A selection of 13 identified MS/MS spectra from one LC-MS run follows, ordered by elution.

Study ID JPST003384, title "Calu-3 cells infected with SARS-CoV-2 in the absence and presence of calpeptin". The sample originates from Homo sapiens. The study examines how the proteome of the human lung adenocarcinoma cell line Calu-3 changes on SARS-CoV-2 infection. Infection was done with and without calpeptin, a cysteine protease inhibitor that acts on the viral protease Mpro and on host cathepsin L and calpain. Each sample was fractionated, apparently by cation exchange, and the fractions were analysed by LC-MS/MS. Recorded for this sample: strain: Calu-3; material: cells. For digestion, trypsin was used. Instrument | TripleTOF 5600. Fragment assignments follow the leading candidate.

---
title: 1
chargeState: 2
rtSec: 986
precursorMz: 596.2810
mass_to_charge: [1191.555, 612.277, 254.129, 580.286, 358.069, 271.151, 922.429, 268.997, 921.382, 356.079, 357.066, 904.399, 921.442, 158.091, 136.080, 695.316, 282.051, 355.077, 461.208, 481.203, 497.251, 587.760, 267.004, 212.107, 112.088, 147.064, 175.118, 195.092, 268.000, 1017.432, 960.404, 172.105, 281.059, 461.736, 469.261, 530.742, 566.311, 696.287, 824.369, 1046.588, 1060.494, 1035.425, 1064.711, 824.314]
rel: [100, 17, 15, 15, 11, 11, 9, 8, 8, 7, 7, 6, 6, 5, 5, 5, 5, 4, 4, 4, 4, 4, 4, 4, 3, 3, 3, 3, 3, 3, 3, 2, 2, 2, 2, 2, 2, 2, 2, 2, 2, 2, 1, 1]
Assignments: 112.088 = Imm-R-NH3; 158.091 = y1-NH3; 175.118 = y1; 271.151 = y3-H2O; 580.286 = y6; 587.760 = precursor-NH3^2; 612.277 = b3; 960.404 = b7; 1017.432 = b8; 1191.555 = precursor
Top hit: [iTRAQ8plex]-TC[Methylthio]GSGFGGR
Certainty: fairly high

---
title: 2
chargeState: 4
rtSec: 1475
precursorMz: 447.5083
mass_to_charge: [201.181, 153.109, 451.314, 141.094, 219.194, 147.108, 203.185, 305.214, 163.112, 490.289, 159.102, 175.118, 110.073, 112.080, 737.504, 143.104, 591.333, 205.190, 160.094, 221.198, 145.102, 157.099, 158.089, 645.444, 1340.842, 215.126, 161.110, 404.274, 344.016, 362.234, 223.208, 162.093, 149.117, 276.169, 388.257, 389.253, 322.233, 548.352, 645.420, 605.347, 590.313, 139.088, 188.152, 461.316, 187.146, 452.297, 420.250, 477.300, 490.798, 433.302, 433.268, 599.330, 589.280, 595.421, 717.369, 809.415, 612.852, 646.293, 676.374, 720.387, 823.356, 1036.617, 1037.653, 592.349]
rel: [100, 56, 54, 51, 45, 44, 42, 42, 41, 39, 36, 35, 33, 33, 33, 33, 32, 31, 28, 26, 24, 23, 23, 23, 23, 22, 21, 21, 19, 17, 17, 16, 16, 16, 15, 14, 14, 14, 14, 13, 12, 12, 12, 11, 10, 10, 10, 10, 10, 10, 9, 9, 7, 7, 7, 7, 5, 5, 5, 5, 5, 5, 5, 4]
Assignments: 175.118 = y1; 276.169 = y2; 305.214 = cleaved tag; 389.253 = y3; 490.289 = y4; 490.798 = b3^2; 720.387 = y6; 737.504 = b1
Top hit: [iTRAQ8plex]-K[iTRAQ8plex]ENSETTLTR
Certainty: fairly high

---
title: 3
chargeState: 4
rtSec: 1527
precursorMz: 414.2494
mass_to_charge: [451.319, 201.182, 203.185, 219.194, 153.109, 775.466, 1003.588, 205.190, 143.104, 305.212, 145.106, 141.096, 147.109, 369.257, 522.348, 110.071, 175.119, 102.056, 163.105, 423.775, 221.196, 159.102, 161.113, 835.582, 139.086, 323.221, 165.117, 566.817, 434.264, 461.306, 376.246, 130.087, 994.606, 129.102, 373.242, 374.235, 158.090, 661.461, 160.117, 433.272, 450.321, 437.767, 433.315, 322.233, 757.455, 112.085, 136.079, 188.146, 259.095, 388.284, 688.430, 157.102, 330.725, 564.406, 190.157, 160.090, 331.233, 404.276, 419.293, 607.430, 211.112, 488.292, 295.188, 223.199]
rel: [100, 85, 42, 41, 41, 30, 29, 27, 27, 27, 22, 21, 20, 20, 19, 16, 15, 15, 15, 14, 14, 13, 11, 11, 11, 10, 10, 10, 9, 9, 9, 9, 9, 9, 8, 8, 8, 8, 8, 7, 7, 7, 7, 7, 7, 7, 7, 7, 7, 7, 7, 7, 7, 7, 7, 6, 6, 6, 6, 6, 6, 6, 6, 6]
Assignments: 112.085 = Imm-R-NH3; 295.188 = b2^2; 305.212 = cleaved tag; 433.315 = a1; 437.767 = b5^2; 451.319 = y1; 461.306 = b1; 522.348 = y2; 566.817 = b7^2; 688.430 = b3; 757.455 = b4-H2O; 775.466 = b4; 1003.588 = b6
Top hit: [iTRAQ8plex]-RQVSVEEAK[iTRAQ8plex]
Certainty: high

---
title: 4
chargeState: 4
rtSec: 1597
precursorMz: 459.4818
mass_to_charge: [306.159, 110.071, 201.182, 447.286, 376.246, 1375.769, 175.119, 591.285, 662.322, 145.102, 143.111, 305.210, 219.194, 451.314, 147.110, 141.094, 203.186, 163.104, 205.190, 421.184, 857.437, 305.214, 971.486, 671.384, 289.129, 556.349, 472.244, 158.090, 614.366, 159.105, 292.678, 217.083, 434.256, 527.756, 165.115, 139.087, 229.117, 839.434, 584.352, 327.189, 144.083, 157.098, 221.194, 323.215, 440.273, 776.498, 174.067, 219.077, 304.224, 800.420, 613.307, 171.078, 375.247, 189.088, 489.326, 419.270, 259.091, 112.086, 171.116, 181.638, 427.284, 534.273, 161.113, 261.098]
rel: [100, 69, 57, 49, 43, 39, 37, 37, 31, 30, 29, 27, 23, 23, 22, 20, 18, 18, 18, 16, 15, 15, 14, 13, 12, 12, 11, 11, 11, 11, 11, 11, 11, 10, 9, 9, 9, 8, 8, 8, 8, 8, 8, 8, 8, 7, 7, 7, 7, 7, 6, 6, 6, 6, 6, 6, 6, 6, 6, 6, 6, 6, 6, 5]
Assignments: 110.071 = Imm-H; 112.086 = Imm-R-NH3; 158.090 = y1-NH3; 175.119 = y1; 189.088 = int SE-CO; 217.083 = int SE; 229.117 = int LD; 289.129 = y2-NH3; 292.678 = b3^2; 305.214 = cleaved tag; 306.159 = y2; 327.189 = b4-H2O^2; 376.246 = b1; 421.184 = y3; 447.286 = b2; 527.756 = b8-H2O^2; 534.273 = y4; 556.349 = a3; 584.352 = b3; 591.285 = y5; 662.322 = y6; 671.384 = b4; 800.420 = b5; 839.434 = b6-H2O; 857.437 = b6; 971.486 = b7
Top hit: [iTRAQ8plex]-AAHSEGNTTAGLDMR
Certainty: high

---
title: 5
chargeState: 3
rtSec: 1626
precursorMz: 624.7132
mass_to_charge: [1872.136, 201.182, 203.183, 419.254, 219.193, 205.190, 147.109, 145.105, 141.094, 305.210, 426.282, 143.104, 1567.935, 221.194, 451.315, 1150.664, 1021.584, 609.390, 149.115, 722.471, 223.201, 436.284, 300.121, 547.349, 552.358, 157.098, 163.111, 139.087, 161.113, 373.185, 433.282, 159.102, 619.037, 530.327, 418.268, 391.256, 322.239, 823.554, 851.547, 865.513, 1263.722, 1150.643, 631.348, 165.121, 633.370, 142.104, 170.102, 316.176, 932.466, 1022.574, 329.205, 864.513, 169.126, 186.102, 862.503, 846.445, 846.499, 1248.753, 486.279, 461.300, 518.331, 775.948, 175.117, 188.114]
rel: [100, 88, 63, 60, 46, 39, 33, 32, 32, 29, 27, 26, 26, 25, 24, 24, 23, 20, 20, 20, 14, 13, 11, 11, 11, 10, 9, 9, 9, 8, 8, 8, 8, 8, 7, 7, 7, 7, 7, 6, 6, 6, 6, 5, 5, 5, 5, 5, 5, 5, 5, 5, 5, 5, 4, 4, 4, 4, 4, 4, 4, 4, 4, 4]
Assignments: 300.121 = int PSD; 305.210 = cleaved tag; 391.256 = a1; 419.254 = b1; 426.282 = b2^2; 451.315 = y1; 518.331 = b4^2; 552.358 = y2; 609.390 = y3; 619.037 = precursor-NH3^3; 722.471 = y4; 823.554 = a2; 851.547 = b2; 1021.584 = y7; 1150.664 = b5; 1872.136 = precursor
Top hit: [iTRAQ8plex]-NK[iTRAQ8plex]PSDLGTK[iTRAQ8plex]
Certainty: high

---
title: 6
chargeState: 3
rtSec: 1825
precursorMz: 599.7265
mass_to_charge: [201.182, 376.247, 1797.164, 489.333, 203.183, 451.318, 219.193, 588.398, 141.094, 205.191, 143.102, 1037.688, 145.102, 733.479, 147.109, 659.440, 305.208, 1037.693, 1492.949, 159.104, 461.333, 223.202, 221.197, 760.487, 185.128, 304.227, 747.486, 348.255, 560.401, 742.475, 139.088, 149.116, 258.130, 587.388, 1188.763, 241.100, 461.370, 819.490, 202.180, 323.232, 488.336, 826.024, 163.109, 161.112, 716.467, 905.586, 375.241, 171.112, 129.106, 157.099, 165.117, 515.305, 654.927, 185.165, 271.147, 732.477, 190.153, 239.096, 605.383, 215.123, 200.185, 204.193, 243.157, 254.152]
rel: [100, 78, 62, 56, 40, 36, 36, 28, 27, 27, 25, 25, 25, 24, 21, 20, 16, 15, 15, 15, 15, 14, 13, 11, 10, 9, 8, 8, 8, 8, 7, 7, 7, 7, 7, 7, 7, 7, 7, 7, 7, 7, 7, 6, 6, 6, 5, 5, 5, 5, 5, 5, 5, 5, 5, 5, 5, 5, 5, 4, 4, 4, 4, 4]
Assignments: 348.255 = a1; 376.247 = b1; 451.318 = y1; 489.333 = b2; 588.398 = b3; 654.927 = y7^2; 659.440 = b4; 742.475 = b5-H2O; 760.487 = b5; 1037.693 = y4; 1797.164 = precursor
Top hit: [iTRAQ8plex]-ALVATPGK[iTRAQ8plex]K[iTRAQ8plex]
Certainty: high

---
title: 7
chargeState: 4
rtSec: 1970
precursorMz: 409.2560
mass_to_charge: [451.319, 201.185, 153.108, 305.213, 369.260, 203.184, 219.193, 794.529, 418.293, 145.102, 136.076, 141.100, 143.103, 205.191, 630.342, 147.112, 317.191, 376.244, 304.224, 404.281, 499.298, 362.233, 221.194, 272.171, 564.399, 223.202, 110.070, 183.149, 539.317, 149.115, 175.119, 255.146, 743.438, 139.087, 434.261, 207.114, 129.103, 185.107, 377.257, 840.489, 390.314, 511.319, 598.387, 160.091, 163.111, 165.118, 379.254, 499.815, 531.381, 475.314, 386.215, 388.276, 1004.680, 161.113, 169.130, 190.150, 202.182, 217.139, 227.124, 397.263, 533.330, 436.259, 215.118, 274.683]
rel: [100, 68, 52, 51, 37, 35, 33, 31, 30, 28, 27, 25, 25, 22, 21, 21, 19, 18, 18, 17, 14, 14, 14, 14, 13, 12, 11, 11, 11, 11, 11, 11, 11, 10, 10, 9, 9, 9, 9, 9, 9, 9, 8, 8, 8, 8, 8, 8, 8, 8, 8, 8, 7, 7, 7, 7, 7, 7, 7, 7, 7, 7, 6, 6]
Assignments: 175.119 = y1; 255.146 = y2-NH3; 272.171 = y2; 305.213 = cleaved tag; 362.233 = b1; 386.215 = y3; 499.298 = y4; 630.342 = y5; 794.529 = b2; 840.489 = y7; 1004.680 = b4
Top hit: [iTRAQ8plex]-GK[iTRAQ8plex]PLMLNPR
Certainty: fairly high

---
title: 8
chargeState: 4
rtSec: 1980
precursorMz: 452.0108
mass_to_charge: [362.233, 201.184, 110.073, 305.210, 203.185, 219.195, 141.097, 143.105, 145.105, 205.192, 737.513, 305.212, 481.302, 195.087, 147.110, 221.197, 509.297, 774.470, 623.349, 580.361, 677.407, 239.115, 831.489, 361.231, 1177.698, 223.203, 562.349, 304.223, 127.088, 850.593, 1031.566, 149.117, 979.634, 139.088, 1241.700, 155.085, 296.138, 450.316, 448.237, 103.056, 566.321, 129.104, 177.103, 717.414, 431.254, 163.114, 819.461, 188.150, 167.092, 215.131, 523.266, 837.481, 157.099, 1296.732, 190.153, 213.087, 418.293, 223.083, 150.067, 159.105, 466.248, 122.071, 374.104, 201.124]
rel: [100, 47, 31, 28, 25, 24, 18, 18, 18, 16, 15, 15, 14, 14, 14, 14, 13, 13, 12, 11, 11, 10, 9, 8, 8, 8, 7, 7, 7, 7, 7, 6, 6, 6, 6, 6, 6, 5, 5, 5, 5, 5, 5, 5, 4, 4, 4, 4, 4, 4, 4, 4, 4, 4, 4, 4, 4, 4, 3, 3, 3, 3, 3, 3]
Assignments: 110.073 = Imm-H; 296.138 = int THG; 305.212 = cleaved tag; 362.233 = b1; 481.302 = a2; 509.297 = b2; 562.349 = y2-H2O; 566.321 = b3; 580.361 = y2; 623.349 = b4; 677.407 = y3; 774.470 = y4; 819.461 = b6-H2O; 831.489 = y5; 837.481 = b6; 1031.566 = b8; 1296.732 = y10
Top hit: [iTRAQ8plex]-GFGGITHGPPEK[iTRAQ8plex]
Certainty: high

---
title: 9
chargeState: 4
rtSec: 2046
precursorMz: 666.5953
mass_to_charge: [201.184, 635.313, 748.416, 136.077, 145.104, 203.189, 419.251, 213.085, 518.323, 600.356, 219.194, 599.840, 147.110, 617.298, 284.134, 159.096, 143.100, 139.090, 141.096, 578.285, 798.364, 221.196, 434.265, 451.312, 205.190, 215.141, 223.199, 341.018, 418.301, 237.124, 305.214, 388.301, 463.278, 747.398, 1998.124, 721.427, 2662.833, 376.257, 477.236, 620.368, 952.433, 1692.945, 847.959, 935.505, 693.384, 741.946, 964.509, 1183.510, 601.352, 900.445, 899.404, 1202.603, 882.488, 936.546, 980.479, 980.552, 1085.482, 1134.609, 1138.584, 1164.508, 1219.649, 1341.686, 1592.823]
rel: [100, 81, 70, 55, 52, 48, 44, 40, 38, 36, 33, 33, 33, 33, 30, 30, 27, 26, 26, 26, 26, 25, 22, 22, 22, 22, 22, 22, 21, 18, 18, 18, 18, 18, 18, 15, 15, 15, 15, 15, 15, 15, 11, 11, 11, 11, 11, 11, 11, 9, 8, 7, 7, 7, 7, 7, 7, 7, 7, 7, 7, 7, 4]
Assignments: 136.077 = Imm-Y; 376.257 = b1; 463.278 = b2; 477.236 = y5; 578.285 = y6; 599.840 = b6^2; 617.298 = y7-H2O; 635.313 = y7; 798.364 = y8; 899.404 = y9; 952.433 = y10-H2O; 1085.482 = y11; 1164.508 = y12-H2O
Top hit: [iTRAQ8plex]-ASESSK[iTRAQ8plex]PWPDATYGTGSASR
Certainty: fairly high

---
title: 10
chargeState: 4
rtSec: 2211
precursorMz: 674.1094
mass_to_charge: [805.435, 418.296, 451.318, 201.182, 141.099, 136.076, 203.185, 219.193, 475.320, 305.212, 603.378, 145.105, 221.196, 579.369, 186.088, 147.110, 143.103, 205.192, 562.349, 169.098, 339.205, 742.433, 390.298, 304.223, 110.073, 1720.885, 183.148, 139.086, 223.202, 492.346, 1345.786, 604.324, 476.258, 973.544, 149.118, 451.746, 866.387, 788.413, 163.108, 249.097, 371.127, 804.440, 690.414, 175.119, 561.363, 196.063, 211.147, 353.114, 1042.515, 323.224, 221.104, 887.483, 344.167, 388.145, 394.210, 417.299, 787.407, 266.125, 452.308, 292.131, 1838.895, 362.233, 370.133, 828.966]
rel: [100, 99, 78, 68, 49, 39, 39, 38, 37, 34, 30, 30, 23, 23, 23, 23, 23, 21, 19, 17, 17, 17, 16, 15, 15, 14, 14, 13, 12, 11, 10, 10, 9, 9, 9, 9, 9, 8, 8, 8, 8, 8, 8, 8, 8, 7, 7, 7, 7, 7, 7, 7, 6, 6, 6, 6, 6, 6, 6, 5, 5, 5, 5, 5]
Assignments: 110.073 = Imm-H; 136.076 = Imm-Y; 169.098 = int PA; 186.088 = int GQ; 266.125 = int QH; 292.131 = int YQ; 305.212 = cleaved tag; 339.205 = int PLQ; 388.145 = int GQSD; 390.298 = a1; 418.296 = b1; 451.318 = y1; 475.320 = b2; 476.258 = int PLQH; 561.363 = y2-H2O; 562.349 = y2-NH3; 579.369 = y2; 603.378 = b3; 604.324 = int PLQHQ; 690.414 = b4; 742.433 = y3; 788.413 = b5-NH3; 805.435 = b5; 887.483 = y12-H2O^2; 973.544 = b7; 1720.885 = y11; 1838.895 = b14
Top hit: [iTRAQ8plex]-LGQSDPAPLQHQM[Oxidation]DIYQK[iTRAQ8plex]
Certainty: high

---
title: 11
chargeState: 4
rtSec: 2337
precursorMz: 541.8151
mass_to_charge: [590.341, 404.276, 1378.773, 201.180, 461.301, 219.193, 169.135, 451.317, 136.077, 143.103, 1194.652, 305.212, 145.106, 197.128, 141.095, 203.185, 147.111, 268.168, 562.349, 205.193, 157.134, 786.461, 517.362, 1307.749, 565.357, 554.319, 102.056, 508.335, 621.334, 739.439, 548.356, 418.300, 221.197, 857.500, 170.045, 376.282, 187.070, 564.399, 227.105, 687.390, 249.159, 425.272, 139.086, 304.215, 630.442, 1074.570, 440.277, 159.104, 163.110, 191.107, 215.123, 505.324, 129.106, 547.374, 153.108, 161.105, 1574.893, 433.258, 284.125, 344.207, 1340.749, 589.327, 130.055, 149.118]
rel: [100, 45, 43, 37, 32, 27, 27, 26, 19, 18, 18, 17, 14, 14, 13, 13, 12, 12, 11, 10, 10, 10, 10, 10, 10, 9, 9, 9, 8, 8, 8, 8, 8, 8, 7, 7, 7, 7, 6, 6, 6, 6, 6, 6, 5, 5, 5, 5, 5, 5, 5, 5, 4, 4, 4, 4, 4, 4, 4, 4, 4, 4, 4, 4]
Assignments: 102.056 = Imm-E; 187.070 = int GE; 197.128 = int PV; 284.125 = int GEP; 305.212 = cleaved tag; 376.282 = a1; 404.276 = b1; 425.272 = y4^2; 451.317 = y1; 461.301 = b2; 547.374 = y2-NH3; 554.319 = y6^2; 562.349 = a3; 564.399 = y2; 589.327 = y7-NH3^2; 590.341 = b3; 687.390 = b4; 739.439 = y10^2; 786.461 = b5; 857.500 = b6; 1194.652 = y7; 1307.749 = y8; 1378.773 = y9; 1574.893 = y11
Top hit: [iTRAQ8plex]-VGEPVALSEEERLK[iTRAQ8plex]
Certainty: high

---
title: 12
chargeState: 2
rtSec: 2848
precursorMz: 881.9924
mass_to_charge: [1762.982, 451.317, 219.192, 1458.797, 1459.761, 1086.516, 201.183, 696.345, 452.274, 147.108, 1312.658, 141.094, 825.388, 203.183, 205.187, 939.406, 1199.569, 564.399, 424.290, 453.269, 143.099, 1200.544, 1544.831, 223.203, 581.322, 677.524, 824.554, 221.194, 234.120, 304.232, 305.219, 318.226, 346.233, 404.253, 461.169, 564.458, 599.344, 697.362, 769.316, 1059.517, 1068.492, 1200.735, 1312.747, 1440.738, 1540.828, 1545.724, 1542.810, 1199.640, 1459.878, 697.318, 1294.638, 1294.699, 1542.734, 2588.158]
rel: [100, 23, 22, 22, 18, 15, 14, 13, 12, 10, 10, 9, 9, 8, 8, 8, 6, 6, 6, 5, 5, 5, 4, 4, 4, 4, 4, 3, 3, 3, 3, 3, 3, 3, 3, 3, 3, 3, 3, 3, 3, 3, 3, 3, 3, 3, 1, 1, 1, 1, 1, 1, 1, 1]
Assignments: 424.290 = a1; 451.317 = y1; 452.274 = b1; 564.399 = y2; 581.322 = b2; 696.345 = b3; 824.554 = y4; 825.388 = b4; 1068.492 = b6-H2O; 1086.516 = b6; 1199.569 = b7; 1294.638 = b8-H2O; 1294.699 = y8-NH3; 1312.658 = b8; 1762.982 = precursor
Top hit: [iTRAQ8plex]-FEDENFILK[iTRAQ8plex]
Certainty: high

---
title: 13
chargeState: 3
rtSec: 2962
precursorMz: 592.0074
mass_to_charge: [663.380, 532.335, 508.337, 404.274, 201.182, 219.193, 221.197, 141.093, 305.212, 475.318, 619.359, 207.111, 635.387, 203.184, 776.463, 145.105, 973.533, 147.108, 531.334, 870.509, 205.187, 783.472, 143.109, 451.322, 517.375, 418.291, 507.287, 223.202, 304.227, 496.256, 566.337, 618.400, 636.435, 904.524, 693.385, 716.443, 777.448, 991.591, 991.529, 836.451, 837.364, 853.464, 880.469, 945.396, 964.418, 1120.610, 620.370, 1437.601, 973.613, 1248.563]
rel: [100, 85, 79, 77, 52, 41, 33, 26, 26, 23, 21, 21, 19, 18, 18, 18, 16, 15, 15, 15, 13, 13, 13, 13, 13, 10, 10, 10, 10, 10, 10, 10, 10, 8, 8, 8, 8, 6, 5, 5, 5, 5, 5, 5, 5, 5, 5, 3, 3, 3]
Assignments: 305.212 = cleaved tag; 404.274 = b1; 451.322 = y1; 475.318 = b2; 508.337 = y2; 532.335 = b3; 619.359 = y3-NH3; 635.387 = a4; 663.380 = b4; 776.463 = b5; 783.472 = y4; 853.464 = y5-NH3; 870.509 = y5; 904.524 = b6; 973.533 = b7-H2O; 1120.610 = b8-H2O
Top hit: [iTRAQ8plex]-VAGMLQSFQGK[iTRAQ8plex]
Certainty: high